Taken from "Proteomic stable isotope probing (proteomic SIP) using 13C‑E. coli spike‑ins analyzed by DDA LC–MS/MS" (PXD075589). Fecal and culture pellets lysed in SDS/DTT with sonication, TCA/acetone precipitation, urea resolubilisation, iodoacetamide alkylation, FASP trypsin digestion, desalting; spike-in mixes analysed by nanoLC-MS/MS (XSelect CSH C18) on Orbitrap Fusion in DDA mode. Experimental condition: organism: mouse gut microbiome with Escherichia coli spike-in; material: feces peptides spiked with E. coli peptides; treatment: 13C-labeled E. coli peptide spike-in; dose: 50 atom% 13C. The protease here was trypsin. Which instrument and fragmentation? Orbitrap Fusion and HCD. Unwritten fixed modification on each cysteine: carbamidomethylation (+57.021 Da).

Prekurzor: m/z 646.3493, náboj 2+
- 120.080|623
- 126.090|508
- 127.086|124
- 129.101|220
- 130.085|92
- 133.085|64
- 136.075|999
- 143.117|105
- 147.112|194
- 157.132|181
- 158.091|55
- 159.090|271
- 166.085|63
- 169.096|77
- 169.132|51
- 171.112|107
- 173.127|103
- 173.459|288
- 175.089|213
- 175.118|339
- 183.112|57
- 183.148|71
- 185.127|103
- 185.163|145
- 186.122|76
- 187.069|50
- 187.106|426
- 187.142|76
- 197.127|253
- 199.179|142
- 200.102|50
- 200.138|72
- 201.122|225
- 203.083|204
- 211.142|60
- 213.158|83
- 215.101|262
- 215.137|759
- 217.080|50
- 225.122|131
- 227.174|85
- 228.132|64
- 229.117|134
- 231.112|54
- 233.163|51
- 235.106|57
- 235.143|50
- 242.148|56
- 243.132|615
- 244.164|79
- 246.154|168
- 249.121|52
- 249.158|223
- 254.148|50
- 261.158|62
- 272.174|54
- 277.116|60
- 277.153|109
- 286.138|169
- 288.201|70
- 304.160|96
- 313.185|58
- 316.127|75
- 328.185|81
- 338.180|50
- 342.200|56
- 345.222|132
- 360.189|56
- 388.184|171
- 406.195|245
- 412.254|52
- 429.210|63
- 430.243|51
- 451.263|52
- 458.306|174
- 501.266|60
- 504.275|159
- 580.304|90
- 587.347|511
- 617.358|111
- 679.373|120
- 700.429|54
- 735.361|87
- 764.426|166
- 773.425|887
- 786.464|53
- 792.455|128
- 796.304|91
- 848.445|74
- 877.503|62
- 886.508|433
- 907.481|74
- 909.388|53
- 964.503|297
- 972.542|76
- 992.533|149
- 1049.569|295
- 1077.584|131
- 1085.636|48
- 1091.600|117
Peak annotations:
175.12  y1+ +R
338.18  y2+ +Y
451.26  y3+ +L
580.30  y4+ +E
679.37  y5+ +V
792.46  y6+ +L
907.48  y7+ +D
964.50  y8+ +G
1077.58  y9+ +I
215.10  b2+ +DV
328.19  b3+ +I
158.09  y1-NH3+
187.11  a2+
136.08  Imm-Y
What it could be:
* DVIGDLVELYR - 99%
Modifications: none
Calculated mass: 1290.6820 Da
Precursor error: +1.6 ppm
Share of listed intensity explained: 19%
Measured neutral mass: 1290.684 Da
Residues whose order the peaks leave open: D1-V2